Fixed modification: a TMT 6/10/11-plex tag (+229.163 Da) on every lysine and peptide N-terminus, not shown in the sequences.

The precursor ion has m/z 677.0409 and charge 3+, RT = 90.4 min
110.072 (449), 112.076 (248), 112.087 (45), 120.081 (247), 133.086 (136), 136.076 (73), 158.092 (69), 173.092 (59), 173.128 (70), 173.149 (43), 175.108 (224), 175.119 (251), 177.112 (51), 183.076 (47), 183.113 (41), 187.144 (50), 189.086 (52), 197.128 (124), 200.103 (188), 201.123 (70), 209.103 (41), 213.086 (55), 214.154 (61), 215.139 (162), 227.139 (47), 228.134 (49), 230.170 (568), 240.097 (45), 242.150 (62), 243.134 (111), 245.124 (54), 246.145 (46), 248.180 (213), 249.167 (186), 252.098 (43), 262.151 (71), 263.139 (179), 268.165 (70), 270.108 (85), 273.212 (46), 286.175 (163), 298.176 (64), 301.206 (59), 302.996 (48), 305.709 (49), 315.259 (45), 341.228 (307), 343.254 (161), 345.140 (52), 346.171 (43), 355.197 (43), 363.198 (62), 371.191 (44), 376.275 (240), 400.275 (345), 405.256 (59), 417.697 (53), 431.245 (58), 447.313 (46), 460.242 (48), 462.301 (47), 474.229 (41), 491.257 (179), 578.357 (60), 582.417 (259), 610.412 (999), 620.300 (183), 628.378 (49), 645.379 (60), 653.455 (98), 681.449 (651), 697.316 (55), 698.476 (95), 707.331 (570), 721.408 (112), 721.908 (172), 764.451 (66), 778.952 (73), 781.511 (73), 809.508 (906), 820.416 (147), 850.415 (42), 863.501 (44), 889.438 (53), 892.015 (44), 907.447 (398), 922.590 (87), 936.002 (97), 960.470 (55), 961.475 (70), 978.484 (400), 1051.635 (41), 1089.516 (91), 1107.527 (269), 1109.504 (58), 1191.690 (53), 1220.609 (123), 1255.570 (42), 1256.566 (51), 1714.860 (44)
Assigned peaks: 175.119 -> y1, 262.151 -> y2, 363.198 -> y3, 491.257 -> y4, 620.300 -> y5, 707.331 -> y6, 820.416 -> y7, 907.447 -> y8, 978.484 -> y9, 1107.527 -> y10, 1220.609 -> y11, 343.254 -> b1, 400.275 -> b2, 610.412 -> b4, 681.449 -> b5, 809.508 -> b6, 922.590 -> b7, 1051.635 -> b8, 158.092 -> y1-NH3, 245.124 -> y2-NH3, 346.171 -> y3-NH3, 474.229 -> y4-NH3, 889.438 -> y8-H2O, 960.470 -> y9-H2O, 1089.516 -> y10-H2O, 1191.690 -> b10-H2O, 315.259 -> a1, 582.417 -> a4, 653.455 -> a5, 781.511 -> a6, 173.128 -> int(SL-CO), 183.113 -> int(SL-H2O), 189.086 -> int(TS), 200.103 -> int(AQ), 201.123 -> int(SL), 214.154 -> int(QI-CO), 215.139 -> int(IE-CO), 242.150 -> int(QI), 243.134 -> int(IE), 268.165 -> int(GPL), 345.140 -> int(SEQ), 371.191 -> int(QIE), 112.087 -> R-NH3 immonium, 230.170 -> whole tag
Possible identities:
* LGPLAQIEASLSEQTSR (prob. 99%)
Modifications: only the fixed ones; Intensity explained: 61%; Bonds covered: 15 of 16; Neutral mass: 2028.101 Da; Order not fixed by the main ion series: P3-L4

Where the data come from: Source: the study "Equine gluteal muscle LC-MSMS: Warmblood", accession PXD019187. The analysed material came from Equus caballus. The sample: strain: Warmblood; material: gluteus medius muscle; mixed groups: myofibrillar myopathy and control horses in one TMT10 set; extract: RIPA buffer protein extract, tryptic peptides. Digest: trypsin. MS/MS acquired on Q Exactive HF.